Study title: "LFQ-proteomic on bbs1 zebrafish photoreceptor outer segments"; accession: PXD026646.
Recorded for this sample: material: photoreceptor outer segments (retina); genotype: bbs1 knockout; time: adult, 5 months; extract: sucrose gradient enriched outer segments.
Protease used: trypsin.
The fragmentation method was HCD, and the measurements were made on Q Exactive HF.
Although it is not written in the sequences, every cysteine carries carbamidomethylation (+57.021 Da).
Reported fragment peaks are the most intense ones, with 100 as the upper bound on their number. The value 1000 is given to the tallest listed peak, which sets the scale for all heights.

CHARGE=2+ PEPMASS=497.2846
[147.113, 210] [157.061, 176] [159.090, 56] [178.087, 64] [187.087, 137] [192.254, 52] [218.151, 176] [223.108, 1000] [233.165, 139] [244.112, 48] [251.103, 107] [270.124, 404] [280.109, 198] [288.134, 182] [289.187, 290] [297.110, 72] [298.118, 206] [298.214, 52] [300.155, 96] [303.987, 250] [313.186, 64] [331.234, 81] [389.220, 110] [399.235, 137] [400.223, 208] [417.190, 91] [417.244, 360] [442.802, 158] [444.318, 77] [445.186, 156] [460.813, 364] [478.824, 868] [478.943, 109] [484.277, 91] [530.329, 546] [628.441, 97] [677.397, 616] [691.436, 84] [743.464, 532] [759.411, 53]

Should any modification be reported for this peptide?
No modification to report.

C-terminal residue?
K, that is, lysine.

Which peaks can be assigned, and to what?
y1: 147.113
a2: 223.108
b2: 251.103
int AIL: 298.214
int DAI: 300.155
y3: 331.234
y4: 444.318
y6: 628.441
y7: 743.464

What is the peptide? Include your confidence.
SYDAILALK, 98%
Looks chimeric with: EWFLQAAK [z=2] - y2 218.151, y3 289.187, y4 417.244, y5 530.329, y6 677.397